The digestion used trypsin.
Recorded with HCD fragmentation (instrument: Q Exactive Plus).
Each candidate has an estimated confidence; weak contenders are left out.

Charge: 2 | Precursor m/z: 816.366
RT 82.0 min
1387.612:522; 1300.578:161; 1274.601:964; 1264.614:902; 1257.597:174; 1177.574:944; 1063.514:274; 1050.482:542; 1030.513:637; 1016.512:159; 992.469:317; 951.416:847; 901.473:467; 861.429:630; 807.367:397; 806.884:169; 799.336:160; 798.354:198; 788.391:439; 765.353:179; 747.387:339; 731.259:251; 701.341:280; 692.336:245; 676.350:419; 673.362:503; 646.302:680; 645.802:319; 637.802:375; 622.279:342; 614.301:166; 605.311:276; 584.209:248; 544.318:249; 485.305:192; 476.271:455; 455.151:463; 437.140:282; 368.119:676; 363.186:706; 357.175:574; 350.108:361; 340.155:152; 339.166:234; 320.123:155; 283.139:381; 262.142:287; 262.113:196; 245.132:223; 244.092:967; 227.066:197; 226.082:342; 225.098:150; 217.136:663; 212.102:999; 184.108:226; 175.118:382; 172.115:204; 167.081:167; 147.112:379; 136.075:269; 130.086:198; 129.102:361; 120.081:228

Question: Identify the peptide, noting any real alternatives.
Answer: DDHSFELDEAALNR [almost certain, 99%]

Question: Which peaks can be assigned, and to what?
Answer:
1177.574	y10
1264.614	y11
368.119	b3
1030.513	y9
673.362	y6
901.473	y8
455.151	b4
788.391	y7
807.367	parent-H2O++
175.118	y1
350.108	b3-H2O
437.140	b4-H2O
701.341	y12++
731.259	b6
544.318	y5
584.209	b5-H2O
692.336	y12-H2O++
120.081	imm. F
Probable second peptide in the scan: QDLPNAMNAAEITDK, 2+, precursor 815.89. Ions: y1 147.112, b2 244.092, b3 357.175, y3 363.186, y4 476.271, y5 605.311, y6 676.350, y7 747.387, y8 861.429, y9 992.469, y12 1274.601